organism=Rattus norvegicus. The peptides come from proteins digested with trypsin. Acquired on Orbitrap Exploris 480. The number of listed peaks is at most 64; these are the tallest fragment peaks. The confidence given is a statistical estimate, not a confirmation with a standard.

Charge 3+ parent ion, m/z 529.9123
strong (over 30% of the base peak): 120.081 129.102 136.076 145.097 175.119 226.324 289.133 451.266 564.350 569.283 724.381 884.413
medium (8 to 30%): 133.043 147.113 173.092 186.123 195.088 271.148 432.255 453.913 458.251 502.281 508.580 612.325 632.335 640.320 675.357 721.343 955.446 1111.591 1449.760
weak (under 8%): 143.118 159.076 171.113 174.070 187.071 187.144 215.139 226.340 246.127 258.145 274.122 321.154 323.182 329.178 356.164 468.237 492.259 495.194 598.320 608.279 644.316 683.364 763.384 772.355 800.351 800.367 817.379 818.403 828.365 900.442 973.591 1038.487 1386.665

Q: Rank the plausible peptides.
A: HGKYM(ox)AC(cam)C(cam)LLYR
Match confidence: very strong, 99%

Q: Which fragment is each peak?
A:
* 133.04 = Imm-C(cam)
* 136.08 = Imm-Y
* 175.12 = y1
* 195.09 = b2
* 321.15 = y2-NH3
* 323.18 = b3
* 451.27 = y3
* 468.24 = b4-H2O
* 508.58 = parent-CH4SO^3
* 564.35 = y4
* 569.28 = b5-CH4SO
* 640.32 = b6-CH4SO
* 724.38 = y5
* 800.35 = b7-CH4SO
* 884.41 = y6
* 955.45 = y7
* 1038.49 = y8-CH4SO
* 1386.67 = y11-CH4SO